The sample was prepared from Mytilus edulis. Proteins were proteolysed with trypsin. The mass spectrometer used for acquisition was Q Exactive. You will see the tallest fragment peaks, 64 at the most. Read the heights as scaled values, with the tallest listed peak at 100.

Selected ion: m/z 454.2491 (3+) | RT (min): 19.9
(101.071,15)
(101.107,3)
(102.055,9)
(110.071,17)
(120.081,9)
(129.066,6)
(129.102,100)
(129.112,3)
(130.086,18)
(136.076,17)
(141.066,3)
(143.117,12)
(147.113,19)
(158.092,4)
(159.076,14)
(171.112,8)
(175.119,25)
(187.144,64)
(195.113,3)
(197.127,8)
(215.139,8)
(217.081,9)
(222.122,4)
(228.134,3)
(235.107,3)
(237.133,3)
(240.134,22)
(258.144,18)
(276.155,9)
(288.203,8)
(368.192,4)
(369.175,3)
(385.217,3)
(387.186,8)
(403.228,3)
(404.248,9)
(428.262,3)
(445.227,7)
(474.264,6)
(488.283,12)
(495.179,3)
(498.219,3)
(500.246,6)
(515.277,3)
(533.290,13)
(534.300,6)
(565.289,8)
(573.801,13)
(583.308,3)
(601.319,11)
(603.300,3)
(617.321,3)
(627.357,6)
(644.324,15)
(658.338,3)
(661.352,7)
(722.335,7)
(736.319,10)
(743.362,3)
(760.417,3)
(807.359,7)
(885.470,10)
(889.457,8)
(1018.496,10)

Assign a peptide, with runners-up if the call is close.
1. TLKEEVQEKEK, confident, 99%

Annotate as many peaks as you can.
147.113 is y1; 276.155 is y2; 404.248 is y3; 533.290 is y4; 661.352 is y5; 760.417 is y6; 889.457 is y7; 445.227 is y7²⁺; 1018.496 is y8; 573.801 is y9²⁺; 215.139 is b2; 601.319 is b5; 129.102 is y1-H2O; 130.086 is y1-NH3; 258.144 is y2-H2O; 515.277 is y4-H2O; 644.324 is y5-NH3; 565.289 is y9-NH3²⁺; 197.127 is b2-H2O; 583.308 is b5-H2O; 187.144 is a2; 369.175 is internal-KEE-H2O; 387.186 is internal-KEE; 101.071 is imm Q; 101.107 is imm K; 102.055 is imm E